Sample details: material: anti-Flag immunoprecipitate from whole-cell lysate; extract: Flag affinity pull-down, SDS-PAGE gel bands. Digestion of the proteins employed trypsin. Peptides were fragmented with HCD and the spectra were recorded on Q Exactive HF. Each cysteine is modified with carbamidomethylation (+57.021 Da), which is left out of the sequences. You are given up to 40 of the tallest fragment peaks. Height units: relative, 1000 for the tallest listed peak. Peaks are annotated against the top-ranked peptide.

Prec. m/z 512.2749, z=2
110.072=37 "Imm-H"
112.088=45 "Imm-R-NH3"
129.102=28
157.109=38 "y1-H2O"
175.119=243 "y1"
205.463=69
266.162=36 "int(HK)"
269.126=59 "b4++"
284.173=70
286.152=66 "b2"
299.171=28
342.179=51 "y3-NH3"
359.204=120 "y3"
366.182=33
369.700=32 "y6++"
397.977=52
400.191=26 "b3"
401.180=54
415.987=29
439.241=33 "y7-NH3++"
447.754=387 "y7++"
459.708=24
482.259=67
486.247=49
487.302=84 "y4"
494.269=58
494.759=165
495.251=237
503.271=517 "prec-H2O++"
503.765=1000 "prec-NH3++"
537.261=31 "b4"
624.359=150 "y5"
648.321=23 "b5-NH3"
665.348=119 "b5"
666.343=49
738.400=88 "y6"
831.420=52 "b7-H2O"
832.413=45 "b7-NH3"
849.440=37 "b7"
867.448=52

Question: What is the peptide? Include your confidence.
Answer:
- ERNHKPSR: 99%

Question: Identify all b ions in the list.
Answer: b2, b3, b4, b5 and b7.